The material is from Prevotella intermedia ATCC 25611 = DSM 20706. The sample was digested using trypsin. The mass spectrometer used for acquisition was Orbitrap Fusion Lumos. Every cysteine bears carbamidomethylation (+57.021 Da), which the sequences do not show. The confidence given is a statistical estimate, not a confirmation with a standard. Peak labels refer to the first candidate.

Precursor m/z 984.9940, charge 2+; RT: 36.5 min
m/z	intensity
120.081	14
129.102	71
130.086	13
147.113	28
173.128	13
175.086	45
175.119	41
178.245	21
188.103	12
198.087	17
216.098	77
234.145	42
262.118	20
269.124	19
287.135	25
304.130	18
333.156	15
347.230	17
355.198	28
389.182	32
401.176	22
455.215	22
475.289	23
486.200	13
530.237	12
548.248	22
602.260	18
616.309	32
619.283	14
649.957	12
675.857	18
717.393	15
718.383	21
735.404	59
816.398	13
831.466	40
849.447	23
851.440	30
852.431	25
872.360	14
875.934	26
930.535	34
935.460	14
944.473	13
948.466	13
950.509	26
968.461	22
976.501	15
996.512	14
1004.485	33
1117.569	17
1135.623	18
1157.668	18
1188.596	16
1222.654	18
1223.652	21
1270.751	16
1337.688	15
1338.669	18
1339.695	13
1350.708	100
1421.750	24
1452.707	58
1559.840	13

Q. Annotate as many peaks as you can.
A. [(147.113, "y1 +K"), (234.145, "y2 +S"), (347.230, "y3 +L"), (475.289, "y4 +Q"), (735.404, "y6 +PY"), (849.447, "y7 +N"), (996.512, "y8 +F"), (1350.708, "y11 +PEK"), (675.857, "y11^2"), (1421.750, "y12 +A"), (216.098, "b2 +NT"), (287.135, "b3 +A"), (401.176, "b4 +N"), (548.248, "b5 +F"), (619.283, "b6 +A"), (129.102, "y1-H2O"), (130.086, "y1-NH3"), (717.393, "y6-H2O"), (718.383, "y6-NH3"), (198.087, "b2-H2O"), (269.124, "b3-H2O"), (530.237, "b5-H2O"), (602.260, "b6-NH3"), (188.103, "a2"), (262.118, "NF internal"), (333.156, "ANF internal"), (355.198, "PEK internal"), (389.182, "PYQ internal"), (616.309, "PEKFN internal"), (120.081, "imm. F")]

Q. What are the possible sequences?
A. NTANFAPEKFNPYQLSK
Posterior probability: 99%

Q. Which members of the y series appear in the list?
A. y1, y2, y3, y4, y6, y7, y8, y11 and y12.

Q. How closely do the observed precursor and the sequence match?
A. Error in ppm: -0.3 (calculated m/z 984.9943).

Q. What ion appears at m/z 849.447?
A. The signal at m/z 849.447 is annotated y7: the last 7 residues (NPYQLSK), charge 1+.

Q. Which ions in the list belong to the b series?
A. b2, b3, b4, b5 and b6.